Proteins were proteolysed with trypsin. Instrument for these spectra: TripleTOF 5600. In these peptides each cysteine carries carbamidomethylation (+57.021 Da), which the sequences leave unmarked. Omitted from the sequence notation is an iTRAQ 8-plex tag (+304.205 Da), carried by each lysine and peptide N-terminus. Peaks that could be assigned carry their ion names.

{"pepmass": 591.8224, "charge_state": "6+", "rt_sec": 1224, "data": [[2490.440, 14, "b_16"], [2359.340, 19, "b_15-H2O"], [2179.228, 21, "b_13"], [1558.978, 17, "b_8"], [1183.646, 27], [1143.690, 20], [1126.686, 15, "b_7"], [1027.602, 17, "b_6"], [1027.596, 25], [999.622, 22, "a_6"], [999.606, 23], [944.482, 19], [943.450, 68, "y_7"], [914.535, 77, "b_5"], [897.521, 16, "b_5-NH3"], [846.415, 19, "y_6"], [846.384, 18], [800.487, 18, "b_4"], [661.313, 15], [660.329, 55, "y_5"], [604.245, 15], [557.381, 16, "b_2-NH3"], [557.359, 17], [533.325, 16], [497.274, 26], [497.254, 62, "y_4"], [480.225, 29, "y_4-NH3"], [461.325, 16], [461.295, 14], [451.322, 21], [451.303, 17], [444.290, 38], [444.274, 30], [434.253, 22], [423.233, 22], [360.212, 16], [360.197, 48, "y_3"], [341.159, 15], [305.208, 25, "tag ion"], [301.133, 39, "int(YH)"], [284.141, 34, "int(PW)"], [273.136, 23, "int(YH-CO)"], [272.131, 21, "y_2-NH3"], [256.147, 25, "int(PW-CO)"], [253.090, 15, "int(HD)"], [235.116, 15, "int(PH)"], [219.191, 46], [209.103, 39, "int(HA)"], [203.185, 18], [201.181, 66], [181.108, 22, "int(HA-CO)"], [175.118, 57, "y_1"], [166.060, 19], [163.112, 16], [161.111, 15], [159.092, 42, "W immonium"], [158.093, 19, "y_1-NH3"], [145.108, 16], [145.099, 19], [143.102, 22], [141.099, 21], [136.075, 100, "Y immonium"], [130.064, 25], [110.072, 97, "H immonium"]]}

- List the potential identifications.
  RIPENIVKPHDRDPTLIPWYHANR (0.99)